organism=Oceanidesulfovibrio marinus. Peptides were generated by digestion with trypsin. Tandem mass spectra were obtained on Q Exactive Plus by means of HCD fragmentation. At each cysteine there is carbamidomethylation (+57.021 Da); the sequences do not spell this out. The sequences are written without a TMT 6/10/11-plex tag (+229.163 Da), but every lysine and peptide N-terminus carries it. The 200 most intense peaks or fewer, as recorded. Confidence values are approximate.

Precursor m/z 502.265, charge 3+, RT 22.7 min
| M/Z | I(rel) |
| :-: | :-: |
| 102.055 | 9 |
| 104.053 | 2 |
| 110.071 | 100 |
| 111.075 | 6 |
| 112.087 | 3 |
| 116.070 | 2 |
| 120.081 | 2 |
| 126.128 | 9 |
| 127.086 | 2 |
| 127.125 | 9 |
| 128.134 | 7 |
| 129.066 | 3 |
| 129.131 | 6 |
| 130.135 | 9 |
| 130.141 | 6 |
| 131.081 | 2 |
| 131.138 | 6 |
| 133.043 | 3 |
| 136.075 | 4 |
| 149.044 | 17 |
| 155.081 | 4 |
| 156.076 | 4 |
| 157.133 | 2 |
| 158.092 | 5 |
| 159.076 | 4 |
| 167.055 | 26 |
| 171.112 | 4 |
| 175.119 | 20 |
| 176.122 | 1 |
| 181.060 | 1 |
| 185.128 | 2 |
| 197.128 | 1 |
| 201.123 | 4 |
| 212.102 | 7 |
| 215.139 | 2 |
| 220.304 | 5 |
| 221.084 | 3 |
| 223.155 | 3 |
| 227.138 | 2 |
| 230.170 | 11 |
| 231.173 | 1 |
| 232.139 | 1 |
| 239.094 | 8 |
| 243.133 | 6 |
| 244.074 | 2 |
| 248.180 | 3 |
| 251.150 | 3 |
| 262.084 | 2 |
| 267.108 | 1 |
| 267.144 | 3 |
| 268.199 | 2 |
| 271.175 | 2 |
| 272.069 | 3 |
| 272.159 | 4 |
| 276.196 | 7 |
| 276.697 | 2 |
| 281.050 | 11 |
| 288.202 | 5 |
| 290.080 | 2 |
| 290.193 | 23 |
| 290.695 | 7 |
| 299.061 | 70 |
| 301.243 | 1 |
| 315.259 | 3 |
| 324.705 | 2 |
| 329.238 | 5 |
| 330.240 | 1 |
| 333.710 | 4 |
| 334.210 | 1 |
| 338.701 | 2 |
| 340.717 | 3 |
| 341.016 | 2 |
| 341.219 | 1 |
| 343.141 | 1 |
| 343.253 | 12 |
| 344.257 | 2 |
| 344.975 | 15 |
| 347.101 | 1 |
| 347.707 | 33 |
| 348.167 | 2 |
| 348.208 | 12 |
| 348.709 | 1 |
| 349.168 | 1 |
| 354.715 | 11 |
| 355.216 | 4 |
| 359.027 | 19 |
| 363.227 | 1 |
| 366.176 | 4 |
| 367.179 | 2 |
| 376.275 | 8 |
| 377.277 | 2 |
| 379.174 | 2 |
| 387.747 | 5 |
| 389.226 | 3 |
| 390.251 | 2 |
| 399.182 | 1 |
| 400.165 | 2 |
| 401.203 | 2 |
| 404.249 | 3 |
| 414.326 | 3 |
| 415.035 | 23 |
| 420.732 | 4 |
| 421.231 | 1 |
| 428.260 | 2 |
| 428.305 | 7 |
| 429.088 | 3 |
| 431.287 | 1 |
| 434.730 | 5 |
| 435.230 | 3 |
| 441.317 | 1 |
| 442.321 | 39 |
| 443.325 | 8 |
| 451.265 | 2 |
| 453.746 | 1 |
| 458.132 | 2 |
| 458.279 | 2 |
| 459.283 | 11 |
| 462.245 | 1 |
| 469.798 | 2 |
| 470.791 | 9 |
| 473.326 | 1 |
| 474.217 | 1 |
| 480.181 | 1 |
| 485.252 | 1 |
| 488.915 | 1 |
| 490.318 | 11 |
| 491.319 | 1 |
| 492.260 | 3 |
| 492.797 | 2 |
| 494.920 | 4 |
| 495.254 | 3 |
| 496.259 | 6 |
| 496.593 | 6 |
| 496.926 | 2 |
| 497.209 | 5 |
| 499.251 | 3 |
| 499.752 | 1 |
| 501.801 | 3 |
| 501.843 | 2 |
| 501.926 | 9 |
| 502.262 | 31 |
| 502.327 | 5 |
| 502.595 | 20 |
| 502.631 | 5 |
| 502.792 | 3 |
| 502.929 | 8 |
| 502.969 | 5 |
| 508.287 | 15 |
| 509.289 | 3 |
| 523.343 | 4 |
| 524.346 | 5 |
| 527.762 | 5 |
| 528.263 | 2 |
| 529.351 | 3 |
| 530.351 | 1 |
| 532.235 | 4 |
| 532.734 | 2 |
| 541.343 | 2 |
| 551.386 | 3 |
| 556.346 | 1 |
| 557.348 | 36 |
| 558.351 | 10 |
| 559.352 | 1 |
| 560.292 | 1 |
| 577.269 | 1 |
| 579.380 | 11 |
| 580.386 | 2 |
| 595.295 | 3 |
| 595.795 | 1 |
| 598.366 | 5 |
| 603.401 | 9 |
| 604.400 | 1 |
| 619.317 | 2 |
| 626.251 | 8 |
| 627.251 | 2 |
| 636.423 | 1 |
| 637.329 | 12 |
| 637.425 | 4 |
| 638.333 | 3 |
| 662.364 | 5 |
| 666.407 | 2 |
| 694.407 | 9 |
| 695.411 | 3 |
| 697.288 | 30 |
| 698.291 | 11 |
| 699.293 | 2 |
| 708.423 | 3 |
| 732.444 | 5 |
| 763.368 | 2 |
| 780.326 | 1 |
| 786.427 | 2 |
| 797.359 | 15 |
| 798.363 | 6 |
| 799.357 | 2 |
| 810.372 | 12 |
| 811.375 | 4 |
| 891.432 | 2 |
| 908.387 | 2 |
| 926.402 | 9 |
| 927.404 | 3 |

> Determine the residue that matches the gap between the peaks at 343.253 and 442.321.
Difference 99.068, in line with valine (V) (residue mass 99.068).

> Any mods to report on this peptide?
No, none.

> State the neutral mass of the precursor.
1503.773 Da = 3 × (m/z − 1.00728).

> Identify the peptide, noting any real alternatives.
LVHECEGYLR, probability 99%

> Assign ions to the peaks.
immonium H 110.071 | b2 442.321 | prec+++ 502.262 | b3++ 290.193 | prec+++ M+1 502.595 | y1 175.119 | y4 508.287 | y6 797.359 | y5 637.329 | b1 343.253 | intact tag 230.170 | b4++ 354.715 | b3 579.380 | immonium E 102.055 | y7 926.402 | tag reporter 127.125 | tag reporter 126.128 | tag reporter 130.135 | b2 M+1 443.325 | prec+++ M+2 502.929 | tag reporter 128.134 | b3++ M+1 290.695 | tag reporter 131.138 | prec-H2O+++ 496.259 | y6 M+1 798.363 | tag reporter 130.141 | tag reporter 129.131 | prec-H2O+++ M+1 496.593 | immonium H M+1 111.075 | b5++ 434.730 | y2 288.202 | b7++ 527.762 | y1-NH3 158.092 | immonium Y 136.075 | int VHE 366.176 | b4++ M+1 355.216 | y8++ 532.235 | immonium C(cam) 133.043 | a2 414.326 | immonium R-NH3 112.087 | y7 M+1 927.404 | b6++ 499.251 | y5 M+1 638.333 | y4 M+1 509.289 | b5++ M+1 435.230 | b4 708.423 | a3 551.386 | a1 315.259 | b3 M+1 580.386 | b7++ M+1 528.263 | y3 451.265 | y8++ M+1 532.734 | b1 M+1 344.257 | y5-H2O 619.317 | int VHE-H2O 348.167 | prec-H2O+++ M+2 496.926 | y7-H2O 908.387 | y2-NH3 271.175 | int VHE M+1 367.179 | y6++ 399.182 | int CEG 347.101 | y6-NH3 780.326 | intact tag M+1 231.173 | y1 M+1 176.122 | b6++ M+1 499.752

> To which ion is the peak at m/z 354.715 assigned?
The annotation at m/z 354.715 is b4++, which stands for the first 4 residues (LVHE), charge 2+.

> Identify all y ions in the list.
y1, y2, y3, y4, y5, y6, y7 and y8.

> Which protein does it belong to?
Uncharacterized protein (DQK91_04265, A0A6P1ZNH6), residues 22 to 31.